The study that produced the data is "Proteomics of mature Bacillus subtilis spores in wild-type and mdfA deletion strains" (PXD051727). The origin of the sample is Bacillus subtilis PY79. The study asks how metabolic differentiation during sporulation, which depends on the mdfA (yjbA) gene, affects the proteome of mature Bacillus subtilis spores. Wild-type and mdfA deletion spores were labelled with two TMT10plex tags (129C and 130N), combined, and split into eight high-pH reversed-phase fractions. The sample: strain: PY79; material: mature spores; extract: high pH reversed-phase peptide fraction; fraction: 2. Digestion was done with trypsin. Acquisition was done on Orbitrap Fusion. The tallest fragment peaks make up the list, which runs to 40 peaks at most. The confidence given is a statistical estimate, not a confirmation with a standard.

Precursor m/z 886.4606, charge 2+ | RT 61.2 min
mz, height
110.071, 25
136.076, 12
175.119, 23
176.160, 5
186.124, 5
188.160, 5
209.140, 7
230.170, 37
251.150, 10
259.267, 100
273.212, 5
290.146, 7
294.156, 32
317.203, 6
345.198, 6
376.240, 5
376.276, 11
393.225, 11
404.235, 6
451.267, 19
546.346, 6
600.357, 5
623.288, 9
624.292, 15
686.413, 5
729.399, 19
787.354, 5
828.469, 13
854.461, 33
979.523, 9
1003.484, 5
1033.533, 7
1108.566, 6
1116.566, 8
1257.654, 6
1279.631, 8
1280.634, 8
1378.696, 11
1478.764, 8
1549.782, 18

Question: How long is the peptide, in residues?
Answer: Residue count: 13.

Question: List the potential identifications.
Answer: (tmt)-SSM(ox)IEVLNSDYIR
Match probability: 99%

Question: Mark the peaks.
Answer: tag ion at 230.170 | p-CH4SO(2+) at 854.461 | y1 at 175.119 | y3 at 451.267 | b5-CH4SO at 729.399 | b6-CH4SO at 828.469 | imm. Y at 136.076 | y8 at 979.523 | y9 at 1108.566 | b2 at 404.235 | b10-CH4SO at 1257.654 | b1 at 317.203 | a2 at 376.240 | b4-CH4SO at 600.357

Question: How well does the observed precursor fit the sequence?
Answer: m/z (calc) = 886.4585; error = +2.3 ppm.

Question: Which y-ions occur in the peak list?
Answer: y1, y3, y8 and y9.

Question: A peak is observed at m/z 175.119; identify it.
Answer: For m/z 175.119, the assignment is y1: the last residue (R), charge 1+.